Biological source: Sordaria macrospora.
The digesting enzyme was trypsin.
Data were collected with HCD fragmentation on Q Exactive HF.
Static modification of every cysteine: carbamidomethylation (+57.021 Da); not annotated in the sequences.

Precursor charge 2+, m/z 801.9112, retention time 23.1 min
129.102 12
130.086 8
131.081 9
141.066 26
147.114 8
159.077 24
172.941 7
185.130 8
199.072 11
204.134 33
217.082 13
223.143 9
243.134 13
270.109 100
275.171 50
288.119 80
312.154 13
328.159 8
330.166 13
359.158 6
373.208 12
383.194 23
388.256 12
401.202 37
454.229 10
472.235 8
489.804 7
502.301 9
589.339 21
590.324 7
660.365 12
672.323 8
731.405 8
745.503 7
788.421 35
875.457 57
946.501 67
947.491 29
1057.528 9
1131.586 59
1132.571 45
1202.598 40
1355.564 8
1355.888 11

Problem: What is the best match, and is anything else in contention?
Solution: ASELAGQASGAASNIAGK
Estimated probability: 99%

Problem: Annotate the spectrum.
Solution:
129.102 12 y1-H2O
130.086 8 y1-NH3
131.081 9 a2
141.066 26 b2-H2O
147.114 8 y1
159.077 24 b2
172.941 7 unassigned
185.130 8 internal-LA
199.072 11 internal-SE-H2O
204.134 33 y2
217.082 13 internal-SE
223.143 9 unassigned
243.134 13 internal-EL
270.109 100 b3-H2O
275.171 50 y3
288.119 80 b3
312.154 13 internal-SEL-H2O
328.159 8 internal-AGQA
330.166 13 internal-SEL
359.158 6 unassigned
373.208 12 a4
383.194 23 b4-H2O
388.256 12 y4
401.202 37 b4
454.229 10 b5-H2O
472.235 8 b5
489.804 7 unassigned
502.301 9 y5
589.339 21 y6
590.324 7 unassigned
660.365 12 y7
672.323 8 unassigned
731.405 8 y8
745.503 7 unassigned
788.421 35 y9
875.457 57 y10
946.501 67 y11
947.491 29 unassigned
1057.528 9 y12-NH3
1131.586 59 y13
1132.571 45 unassigned
1202.598 40 y14
1355.564 8 unassigned
1355.888 11 unassigned

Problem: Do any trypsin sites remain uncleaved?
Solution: No missed sites.